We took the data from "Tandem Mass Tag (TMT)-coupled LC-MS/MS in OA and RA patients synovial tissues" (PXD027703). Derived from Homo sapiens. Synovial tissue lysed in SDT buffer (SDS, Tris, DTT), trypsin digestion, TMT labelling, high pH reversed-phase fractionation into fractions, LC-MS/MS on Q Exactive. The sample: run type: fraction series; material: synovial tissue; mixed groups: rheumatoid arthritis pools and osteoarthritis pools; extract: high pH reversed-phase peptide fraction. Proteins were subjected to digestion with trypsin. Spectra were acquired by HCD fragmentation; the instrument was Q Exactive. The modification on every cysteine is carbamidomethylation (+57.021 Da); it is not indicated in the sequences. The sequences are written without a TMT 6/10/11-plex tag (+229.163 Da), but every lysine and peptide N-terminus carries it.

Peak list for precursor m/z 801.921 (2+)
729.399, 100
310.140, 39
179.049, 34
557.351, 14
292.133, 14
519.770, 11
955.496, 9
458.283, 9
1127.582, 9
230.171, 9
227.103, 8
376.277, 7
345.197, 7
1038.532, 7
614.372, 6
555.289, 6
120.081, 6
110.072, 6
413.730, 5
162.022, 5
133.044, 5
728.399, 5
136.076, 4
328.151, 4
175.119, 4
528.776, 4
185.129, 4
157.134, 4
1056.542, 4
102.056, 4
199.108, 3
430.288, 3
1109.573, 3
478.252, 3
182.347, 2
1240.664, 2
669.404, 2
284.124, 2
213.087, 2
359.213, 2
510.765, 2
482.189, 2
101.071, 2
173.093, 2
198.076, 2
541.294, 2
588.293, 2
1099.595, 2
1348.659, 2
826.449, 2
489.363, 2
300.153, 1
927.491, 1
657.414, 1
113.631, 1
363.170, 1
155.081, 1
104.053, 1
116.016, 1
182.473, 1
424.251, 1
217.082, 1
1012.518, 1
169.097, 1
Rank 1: DIVGDPETALALC (prob. 0.99)
Mods: only the fixed ones | Formula: C66[13C]4H116N15[15N]O24S | Calculated monoisotopic mass: 1601.8174 Da | Matched intensity: 74% | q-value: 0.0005 | Source protein: Isoform 2C2A of Collagen alpha-2(VI) chain (COL6A2, P12110-2) | Residues: 906-918 | Precursor neutral mass: 1601.827 Da
Annotated peaks: [(102.06, "immonium E"), (133.04, "immonium C(cam)"), (155.08, "internal TA-H2O"), (157.13, "internal AL-CO"), (173.09, "internal TA"), (179.05, "y1"), (185.13, "internal AL"), (199.11, "internal PE-CO"), (213.09, "internal DP"), (227.10, "internal PE"), (230.17, "intact tag"), (292.13, "y2"), (310.14, "internal PET-H2O"), (328.15, "internal PET"), (345.20, "b1"), (363.17, "y3"), (430.29, "a2"), (458.28, "b2"), (557.35, "b3"), (614.37, "b4"), (729.40, "b5"), (826.45, "b6"), (955.50, "b7"), (1038.53, "b8-H2O"), (1056.54, "b8"), (1109.57, "b9-H2O"), (1127.58, "b9"), (1240.66, "b10")]